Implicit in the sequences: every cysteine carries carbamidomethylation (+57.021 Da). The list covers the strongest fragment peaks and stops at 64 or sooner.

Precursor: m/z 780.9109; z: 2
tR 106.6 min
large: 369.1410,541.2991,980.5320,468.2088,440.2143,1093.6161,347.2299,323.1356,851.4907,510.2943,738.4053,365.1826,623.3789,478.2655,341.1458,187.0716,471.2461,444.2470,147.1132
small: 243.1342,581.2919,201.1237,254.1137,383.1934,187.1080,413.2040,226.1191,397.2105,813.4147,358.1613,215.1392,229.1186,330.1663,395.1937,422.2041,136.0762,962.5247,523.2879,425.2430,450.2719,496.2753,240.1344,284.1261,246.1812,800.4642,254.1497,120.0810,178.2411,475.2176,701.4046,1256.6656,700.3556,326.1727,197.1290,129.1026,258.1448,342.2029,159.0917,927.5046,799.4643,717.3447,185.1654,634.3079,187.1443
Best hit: (pyro)-QAADVIEIDLYTVK
Est. probability: 0.99
Theoretical neutral mass: 1559.8083 Da; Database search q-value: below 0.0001; Residues whose order the peaks leave open: Q1-A3
Ions assigned: y1-18 = 129.1026; imm. Y = 136.0762; y1 = 147.1132; int. AD = 187.0716; int. TV = 201.1237; int. IE-28 = 215.1392; a3 = 226.1191; int. ID = 229.1186; int. IE = 243.1342; y2 = 246.1812; b3 = 254.1137; a4 = 341.1458; int. VIE = 342.2029; y3 = 347.2299; int. EID = 358.1613; b4 = 369.1410; a5 = 440.2143; b5 = 468.2088; int. IEID = 471.2461; y4 = 510.2943; b6 = 581.2919; y5 = 623.3789; y6 = 738.4053; y7 = 851.4907; y8-18 = 962.5247; y8 = 980.5320; y9 = 1093.6161

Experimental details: The sample material stems from Moorella thermoacetica ATCC 39073. The sample: strain: ATCC 39073. Enzymatic digestion was performed using trypsin. Precursors were fragmented using HCD; instrument: Orbitrap Fusion Lumos.